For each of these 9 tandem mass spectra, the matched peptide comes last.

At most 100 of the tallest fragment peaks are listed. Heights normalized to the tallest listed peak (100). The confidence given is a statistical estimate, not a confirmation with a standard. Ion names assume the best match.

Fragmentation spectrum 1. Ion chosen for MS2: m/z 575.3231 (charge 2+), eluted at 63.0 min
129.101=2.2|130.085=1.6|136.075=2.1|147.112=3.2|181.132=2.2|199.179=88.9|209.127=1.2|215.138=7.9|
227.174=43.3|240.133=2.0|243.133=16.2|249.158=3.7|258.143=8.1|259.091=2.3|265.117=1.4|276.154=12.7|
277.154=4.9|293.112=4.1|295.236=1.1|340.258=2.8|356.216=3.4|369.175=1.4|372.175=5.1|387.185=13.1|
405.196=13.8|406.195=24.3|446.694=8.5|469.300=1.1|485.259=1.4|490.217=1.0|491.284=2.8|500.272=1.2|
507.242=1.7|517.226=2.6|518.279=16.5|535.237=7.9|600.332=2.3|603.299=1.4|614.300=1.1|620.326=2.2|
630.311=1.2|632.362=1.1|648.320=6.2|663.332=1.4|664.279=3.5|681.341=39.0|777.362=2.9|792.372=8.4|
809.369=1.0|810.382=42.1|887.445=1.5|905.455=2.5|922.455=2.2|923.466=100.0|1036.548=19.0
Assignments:
147.112: y1 +K
276.154: y2 +E
405.196: y3 +E
518.279: y4 +L
681.341: y5 +Y
810.382: y6 +E
923.466: y7 +L
1036.548: y8 +L
227.174: b2 +LL
340.258: b3 +L
469.300: b4 +E
632.362: b5 +Y
129.101: y1-18
130.085: y1-17
258.143: y2-18
387.185: y3-18
500.272: y4-18
663.332: y5-18
792.372: y6-18
905.455: y7-18
199.179: a2
215.138: LE-28 internal
243.133: LE internal
249.158: YL-28 internal
259.091: EE internal
265.117: EY-28 internal
277.154: YL internal
293.112: EY internal
356.216: LLE internal
372.175: LEE internal
406.195: LEY internal
535.237: EYLE internal
136.075: immonium Y
Best match: LLLEYLEEK
ID confidence: 99%
Error: -1.1 ppm
Protein's organism: Schistosoma japonicum
Neutral mass: 1148.632 Da

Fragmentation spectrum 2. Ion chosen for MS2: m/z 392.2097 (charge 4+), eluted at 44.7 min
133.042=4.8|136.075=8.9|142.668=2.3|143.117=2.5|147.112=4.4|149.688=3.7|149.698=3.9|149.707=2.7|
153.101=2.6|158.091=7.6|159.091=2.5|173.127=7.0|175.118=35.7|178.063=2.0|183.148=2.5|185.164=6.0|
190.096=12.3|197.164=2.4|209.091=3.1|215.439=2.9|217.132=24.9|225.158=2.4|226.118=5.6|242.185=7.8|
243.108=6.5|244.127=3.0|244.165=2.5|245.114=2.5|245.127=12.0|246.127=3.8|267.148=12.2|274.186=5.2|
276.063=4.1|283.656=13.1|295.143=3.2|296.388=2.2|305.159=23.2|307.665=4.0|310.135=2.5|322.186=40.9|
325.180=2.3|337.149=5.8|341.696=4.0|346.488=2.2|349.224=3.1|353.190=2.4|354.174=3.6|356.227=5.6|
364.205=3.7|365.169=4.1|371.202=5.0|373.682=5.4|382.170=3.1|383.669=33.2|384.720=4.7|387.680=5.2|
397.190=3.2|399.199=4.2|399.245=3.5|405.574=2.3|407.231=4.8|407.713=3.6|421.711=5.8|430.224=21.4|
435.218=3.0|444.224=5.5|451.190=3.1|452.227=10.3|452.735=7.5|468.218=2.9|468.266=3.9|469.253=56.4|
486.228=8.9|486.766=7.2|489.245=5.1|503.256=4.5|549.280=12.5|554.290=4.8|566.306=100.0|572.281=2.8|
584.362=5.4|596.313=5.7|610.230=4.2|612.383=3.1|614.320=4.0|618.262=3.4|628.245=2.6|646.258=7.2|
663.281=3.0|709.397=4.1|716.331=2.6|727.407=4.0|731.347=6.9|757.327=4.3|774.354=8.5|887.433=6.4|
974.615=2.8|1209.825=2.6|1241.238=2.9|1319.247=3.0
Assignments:
175.118: y1 +R
322.186: y2 +F
469.253: y3 +F
566.306: y4 +P
283.656: y4^2
242.185: b2 +IK
356.227: b3 +N
612.383: b5 +QK
727.407: b6 +D
364.205: b6^2
887.433: b7 +C[Carbamidomethyl]
444.224: b7^2
158.091: y1-17
305.159: y2-17
452.227: y3-17
549.280: y4-17
225.158: b2-17
709.397: b6-18
435.218: b7-18^2
217.132: PF-28 internal
243.108: NQ internal
244.127: KD internal
245.127: PF internal
267.148: FF-28 internal
276.063: DC[Carbamidomethyl] internal
295.143: FF internal
371.202: KNQ internal
486.228: NQKD internal
133.042: immonium C(cam)
Best match: IKNQKDC[Carbamidomethyl]IPFFR
ID confidence: 99%
Error: -5.6 ppm
Protein's organism: Mus musculus
Neutral mass: 1564.810 Da

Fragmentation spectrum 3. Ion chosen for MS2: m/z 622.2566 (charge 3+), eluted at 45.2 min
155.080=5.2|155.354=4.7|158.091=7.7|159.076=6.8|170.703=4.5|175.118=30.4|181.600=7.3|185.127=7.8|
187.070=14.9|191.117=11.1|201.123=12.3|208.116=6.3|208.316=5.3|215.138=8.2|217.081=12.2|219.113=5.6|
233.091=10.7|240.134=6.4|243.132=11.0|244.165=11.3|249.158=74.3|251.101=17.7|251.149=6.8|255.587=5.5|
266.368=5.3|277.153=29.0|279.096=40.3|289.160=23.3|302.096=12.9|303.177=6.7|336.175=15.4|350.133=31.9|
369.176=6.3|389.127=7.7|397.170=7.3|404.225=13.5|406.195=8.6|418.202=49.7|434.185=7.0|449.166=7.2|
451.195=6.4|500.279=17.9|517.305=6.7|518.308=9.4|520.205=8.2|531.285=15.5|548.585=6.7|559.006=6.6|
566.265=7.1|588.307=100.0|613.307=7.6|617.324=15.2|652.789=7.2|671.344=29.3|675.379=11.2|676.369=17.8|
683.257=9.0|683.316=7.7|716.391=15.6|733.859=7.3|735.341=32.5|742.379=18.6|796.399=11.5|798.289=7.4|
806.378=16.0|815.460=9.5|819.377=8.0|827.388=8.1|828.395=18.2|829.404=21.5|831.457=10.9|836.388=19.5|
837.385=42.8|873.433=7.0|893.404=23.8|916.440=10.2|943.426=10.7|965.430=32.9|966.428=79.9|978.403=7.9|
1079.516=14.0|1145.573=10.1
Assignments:
175.118: y1 +R
289.160: y2 +N
418.202: y3 +E
531.285: y4 +I
588.307: y5 +G
735.341: y6 +M[Oxidation]
806.378: y7 +A
893.404: y8 +S
279.096: b2 +YD
350.133: b3 +A
683.257: b6 +FGE
798.289: b7 +D
158.091: y1-17
671.344: y6-64
742.379: y7-64
916.440: y9-64
251.101: a2
302.096: GED internal
389.127: GEDS internal
449.166: FGED internal
Best match: YDAFGEDSSSAM[Oxidation]GIENR
ID confidence: 99%
Error: -5.4 ppm
Protein's organism: Mus musculus
Neutral mass: 1863.748 Da

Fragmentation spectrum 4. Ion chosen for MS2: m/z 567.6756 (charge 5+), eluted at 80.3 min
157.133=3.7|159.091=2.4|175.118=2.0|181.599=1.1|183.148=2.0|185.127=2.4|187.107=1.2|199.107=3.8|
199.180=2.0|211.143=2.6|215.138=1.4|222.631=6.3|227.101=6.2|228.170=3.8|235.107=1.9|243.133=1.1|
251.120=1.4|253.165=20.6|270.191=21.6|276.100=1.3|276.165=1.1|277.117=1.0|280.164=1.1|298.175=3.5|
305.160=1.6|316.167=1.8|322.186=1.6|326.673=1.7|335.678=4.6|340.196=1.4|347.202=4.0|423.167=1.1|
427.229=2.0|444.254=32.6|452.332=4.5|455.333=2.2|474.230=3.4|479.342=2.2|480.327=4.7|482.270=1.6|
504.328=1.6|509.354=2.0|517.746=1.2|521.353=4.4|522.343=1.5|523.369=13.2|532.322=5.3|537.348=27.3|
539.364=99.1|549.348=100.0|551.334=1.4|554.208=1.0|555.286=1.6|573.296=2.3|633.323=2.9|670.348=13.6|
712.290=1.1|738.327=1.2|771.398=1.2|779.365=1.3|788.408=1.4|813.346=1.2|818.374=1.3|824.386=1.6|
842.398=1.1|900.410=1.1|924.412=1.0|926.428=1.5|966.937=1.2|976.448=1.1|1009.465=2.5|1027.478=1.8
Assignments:
175.118: y1 +R
276.165: y2 +T
347.202: y3 +A
444.254: y4 +P
222.631: y4^2
573.296: y5 +E
670.348: y6 +P
335.678: y6^2
771.398: y7 +T
185.127: b2 +AL
316.167: b3 +M
738.327: b6 +FM[Oxidation]Q
924.412: b7 +W
427.229: y4-17
555.286: y5-18
326.673: y6-18^2
966.937: b16-18^2
157.133: a2
159.091: immonium W
Best match: ALMFM[Oxidation]QWGQFLDHDITLTPEPATR
ID confidence: 85%
Alternative assignments: ALM[Oxidation]FMQWGQFLDHDITLTPEPATR (confidence 5%)
Error: -5.3 ppm
Protein's organism: Mus musculus
Neutral mass: 2833.342 Da

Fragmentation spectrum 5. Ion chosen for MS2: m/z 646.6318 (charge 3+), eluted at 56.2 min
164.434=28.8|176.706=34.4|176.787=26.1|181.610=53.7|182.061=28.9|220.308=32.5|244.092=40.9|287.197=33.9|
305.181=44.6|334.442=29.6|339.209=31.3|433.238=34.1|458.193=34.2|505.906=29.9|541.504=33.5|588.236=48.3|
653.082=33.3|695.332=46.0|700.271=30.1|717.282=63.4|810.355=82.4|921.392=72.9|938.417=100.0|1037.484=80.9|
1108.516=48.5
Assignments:
305.181: y3 +ASK
433.238: y4 +Q
695.332: y6 +FD
810.355: y7 +D
938.417: y8 +Q
1037.484: y9 +V
1108.516: y10 +A
717.282: b6
921.392: y8-17
244.092: EN internal
Best match: EALENC[Carbamidomethyl]IAVQDFDQASK
ID confidence: 99%
Error: -5.2 ppm
Protein's organism: Mus musculus
Neutral mass: 1936.874 Da

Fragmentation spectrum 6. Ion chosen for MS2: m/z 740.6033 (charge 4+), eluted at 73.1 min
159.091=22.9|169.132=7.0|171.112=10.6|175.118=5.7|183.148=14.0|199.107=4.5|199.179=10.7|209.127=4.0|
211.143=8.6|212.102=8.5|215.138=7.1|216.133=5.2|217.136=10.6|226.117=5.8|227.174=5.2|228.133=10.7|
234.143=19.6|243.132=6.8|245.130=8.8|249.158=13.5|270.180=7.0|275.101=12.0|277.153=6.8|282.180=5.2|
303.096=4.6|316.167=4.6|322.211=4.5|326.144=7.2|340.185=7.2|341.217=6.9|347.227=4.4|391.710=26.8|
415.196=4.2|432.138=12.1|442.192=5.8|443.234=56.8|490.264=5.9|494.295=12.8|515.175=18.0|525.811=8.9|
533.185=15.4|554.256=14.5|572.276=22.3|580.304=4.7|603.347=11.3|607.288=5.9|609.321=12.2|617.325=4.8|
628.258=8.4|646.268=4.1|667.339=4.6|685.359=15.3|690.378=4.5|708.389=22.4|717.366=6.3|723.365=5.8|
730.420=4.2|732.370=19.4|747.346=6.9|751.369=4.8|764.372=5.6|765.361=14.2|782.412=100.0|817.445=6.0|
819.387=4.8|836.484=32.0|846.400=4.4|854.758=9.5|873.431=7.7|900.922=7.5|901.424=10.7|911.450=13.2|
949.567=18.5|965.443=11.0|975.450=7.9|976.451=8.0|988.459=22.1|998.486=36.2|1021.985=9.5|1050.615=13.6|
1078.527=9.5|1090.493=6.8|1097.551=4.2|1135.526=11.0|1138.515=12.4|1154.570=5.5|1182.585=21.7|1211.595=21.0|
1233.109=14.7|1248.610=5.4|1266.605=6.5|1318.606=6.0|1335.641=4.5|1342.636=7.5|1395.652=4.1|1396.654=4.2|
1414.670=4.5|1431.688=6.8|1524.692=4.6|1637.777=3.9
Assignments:
175.118: y1 +R
443.234: y4 +PNG
572.276: y5 +E
685.359: y6 +L
782.412: y7 +P
391.710: y7^2
911.450: y8 +E
998.486: y9 +S
1097.551: y10 +V
1154.570: y11 +G
1211.595: y12 +G
1342.636: y13 +M
245.130: b2 +LM
316.167: b3 +A
607.288: b5 +QY
765.361: b7 +GT
976.451: b9 +PN
1090.493: b10 +N
1318.606: b12 +ID
1431.688: b13 +I
747.346: b7-18
1414.670: b13-17
217.136: a2
326.144: PNN internal
340.185: EPL internal
415.196: DIW internal
554.256: PNNID internal
667.339: PNNIDI internal
159.091: immonium W
Best match: LMAQYGTPNNIDIWMGGVSEPLEPNGR
ID confidence: 99%
Error: -5.5 ppm
Protein's organism: Mus musculus
Neutral mass: 2958.384 Da

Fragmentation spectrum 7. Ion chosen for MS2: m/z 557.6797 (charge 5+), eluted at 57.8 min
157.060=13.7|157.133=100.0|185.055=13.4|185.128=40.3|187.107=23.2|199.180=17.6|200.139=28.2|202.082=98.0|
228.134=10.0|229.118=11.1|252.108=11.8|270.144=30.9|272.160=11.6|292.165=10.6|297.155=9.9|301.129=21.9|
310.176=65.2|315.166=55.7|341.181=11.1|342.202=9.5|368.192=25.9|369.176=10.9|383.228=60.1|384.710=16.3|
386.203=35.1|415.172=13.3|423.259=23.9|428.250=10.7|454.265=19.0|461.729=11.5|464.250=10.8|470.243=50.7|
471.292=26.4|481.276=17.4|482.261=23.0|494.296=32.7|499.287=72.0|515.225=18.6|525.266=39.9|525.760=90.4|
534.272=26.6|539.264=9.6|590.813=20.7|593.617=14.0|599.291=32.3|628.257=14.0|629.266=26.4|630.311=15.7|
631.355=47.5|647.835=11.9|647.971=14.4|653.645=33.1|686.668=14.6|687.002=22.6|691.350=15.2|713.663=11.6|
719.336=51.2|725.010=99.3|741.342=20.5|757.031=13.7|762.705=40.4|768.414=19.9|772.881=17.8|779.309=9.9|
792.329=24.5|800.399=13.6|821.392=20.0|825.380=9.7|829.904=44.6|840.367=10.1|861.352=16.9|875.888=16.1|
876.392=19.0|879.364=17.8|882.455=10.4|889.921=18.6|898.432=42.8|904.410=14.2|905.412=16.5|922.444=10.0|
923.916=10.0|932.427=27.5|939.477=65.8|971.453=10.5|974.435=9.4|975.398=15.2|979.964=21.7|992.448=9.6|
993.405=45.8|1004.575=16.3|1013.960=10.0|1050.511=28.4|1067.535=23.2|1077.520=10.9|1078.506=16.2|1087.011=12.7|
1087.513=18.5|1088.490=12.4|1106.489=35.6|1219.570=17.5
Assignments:
310.176: y2 +YK
423.259: y3 +L
494.296: y4 +A
631.355: y5 +H
768.414: y6 +H
384.710: y6^2
882.455: y7 +N
939.477: y8 +G
470.243: y8^2
1067.535: y9 +Q
534.272: y9^2
590.813: y10^2 +I
647.835: y11^2 +N
691.350: y12^2 +S
772.881: y13^2 +Y
829.904: y14^2 +N
898.432: y15^2 +H
599.291: y15^3
979.964: y16^2 +Y
653.645: y16^3
686.668: y17^3 +V
1087.011: y18^2 +D
725.010: y18^3
762.705: y19^3 +I
800.399: y20^3 +L
185.128: b2 +AL
272.160: b3 +S
386.203: b4 +N
499.287: b5 +L
1077.520: b19^2
292.165: y2-18
922.444: y8-17
461.729: y8-17^2
1050.511: y9-17
525.760: y9-17^2
821.392: y14-17^2
889.921: y15-17^2
971.453: y16-17^2
1078.506: y18-17^2
368.192: b4-18
369.176: b4-17
481.276: b5-18
482.261: b5-17
157.133: a2
471.292: a5
200.139: NL-28 internal
202.082: SN internal
228.134: NL internal
229.118: ID internal
252.108: HN internal
297.155: LSN-18 internal
301.129: YH internal
315.166: LSN internal
342.202: LID internal
415.172: YHN internal
428.250: LSNL internal
515.225: DVYH internal
687.002: y17^3+i
1087.513: y18^2+i
Best match: ALSNLIDVYHNYSNIQGNHHALYK
ID confidence: 99%
Error: -5.7 ppm
Protein's organism: Mus musculus
Neutral mass: 2783.362 Da

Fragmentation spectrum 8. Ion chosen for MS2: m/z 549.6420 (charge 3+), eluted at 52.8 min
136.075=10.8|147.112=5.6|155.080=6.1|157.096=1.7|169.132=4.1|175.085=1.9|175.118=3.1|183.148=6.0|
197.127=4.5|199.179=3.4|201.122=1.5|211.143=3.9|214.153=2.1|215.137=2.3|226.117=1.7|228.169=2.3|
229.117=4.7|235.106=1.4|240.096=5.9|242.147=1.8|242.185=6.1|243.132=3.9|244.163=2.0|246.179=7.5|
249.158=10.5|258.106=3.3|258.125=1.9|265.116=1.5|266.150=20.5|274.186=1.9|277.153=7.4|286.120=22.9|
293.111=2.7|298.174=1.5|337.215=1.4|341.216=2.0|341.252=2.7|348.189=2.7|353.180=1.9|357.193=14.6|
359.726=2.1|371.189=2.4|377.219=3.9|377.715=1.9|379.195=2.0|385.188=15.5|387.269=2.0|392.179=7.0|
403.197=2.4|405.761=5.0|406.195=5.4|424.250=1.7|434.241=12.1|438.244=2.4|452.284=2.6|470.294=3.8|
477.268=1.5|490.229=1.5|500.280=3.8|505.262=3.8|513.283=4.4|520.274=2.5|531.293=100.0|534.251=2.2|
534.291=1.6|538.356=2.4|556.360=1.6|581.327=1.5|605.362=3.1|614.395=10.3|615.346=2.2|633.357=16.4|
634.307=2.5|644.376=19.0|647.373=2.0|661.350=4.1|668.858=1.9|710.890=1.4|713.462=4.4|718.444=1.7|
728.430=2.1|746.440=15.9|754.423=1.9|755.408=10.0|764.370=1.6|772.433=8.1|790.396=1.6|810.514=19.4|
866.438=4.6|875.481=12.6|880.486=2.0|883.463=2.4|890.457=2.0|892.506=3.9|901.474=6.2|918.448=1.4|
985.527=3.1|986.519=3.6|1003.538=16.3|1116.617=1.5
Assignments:
147.112: y1 +K
246.179: y2 +V
377.219: y3 +M
434.241: y4 +G
531.293: y5 +P
266.150: y5^2
644.376: y6 +L
772.433: y7 +Q
901.474: y8 +E
242.185: b2 +LK
341.252: b3 +V
470.294: b4 +E
633.357: b5 +Y
746.440: b6 +L
875.481: b7 +E
438.244: b7^2
1003.538: b8 +Q
1116.617: b9 +L
228.169: y2-18
755.408: y7-17
883.463: y8-18
452.284: b4-18
615.346: b5-18
728.430: b6-18
985.527: b8-18
986.519: b8-17
605.362: a5
718.444: a6
155.080: PG internal
183.148: LP-28 internal
201.122: VE-28 internal
211.143: LP internal
214.153: QL-28 internal
215.137: LE-28 internal
229.117: VE internal
240.096: EQ-18 internal
242.147: QL internal
243.132: LE internal
249.158: YL-28 internal
258.106: EQ internal
265.116: EY-28 internal
277.153: YL internal
286.120: PGM internal
293.111: EY internal
353.180: LEQ-18 internal
371.189: LEQ internal
385.188: PGMV internal
392.179: VEY internal
406.195: EYL internal
505.262: VEYL internal
520.274: KVEY internal
534.251: YLEQ internal
136.075: immonium Y
Best match: LKVEYLEQLPGMVK
ID confidence: 99%
Error: -4.3 ppm
Protein's organism: Mus musculus
Neutral mass: 1645.904 Da

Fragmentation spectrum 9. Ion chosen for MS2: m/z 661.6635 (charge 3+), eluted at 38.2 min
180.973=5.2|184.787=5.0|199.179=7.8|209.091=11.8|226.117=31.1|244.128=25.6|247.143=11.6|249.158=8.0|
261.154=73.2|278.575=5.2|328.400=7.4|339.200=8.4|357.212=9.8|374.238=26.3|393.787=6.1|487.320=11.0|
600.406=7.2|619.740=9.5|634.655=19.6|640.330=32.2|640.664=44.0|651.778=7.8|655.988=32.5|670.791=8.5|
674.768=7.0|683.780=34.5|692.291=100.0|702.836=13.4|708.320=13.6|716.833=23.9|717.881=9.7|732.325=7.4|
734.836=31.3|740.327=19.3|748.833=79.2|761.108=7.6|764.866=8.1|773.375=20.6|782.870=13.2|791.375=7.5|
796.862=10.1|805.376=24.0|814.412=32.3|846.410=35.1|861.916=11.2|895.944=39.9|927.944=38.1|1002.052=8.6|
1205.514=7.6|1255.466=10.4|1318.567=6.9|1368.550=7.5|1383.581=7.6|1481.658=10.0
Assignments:
261.154: y2 +NK
374.238: y3 +L
487.320: y4 +L
600.406: y5 +I
846.410: y14^2
927.944: y15^2 +Y
1383.581: b11
692.291: b11^2
748.833: b12^2 +I
805.376: b13^2 +L
861.916: b14^2 +L
244.128: y2-17
357.212: y3-17
773.375: y13-17^2
814.412: y14-64^2
895.944: y15-64^2
683.780: b11-17^2
740.327: b12-17^2
796.862: b13-17^2
640.330: precursor-64^3
655.988: precursor-17^3
640.664: precursor-64^3+i
Best match: KYEEM[Oxidation]REEASNILLNK
ID confidence: 90%
Error: -4.6 ppm
Protein's organism: Mus musculus
Neutral mass: 1981.969 Da

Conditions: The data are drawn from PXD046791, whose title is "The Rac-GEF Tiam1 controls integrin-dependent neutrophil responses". Derived from Mus musculus. Sample details: material: neutrophils; treatment: fMLP; bait GST-Rac1-G15A; extract: GST-Rac1-G15A pull-down, high-pH reversed-phase fractions. The protease used was trypsin. Acquisition details: instrument Orbitrap Fusion Lumos, fragmentation HCD.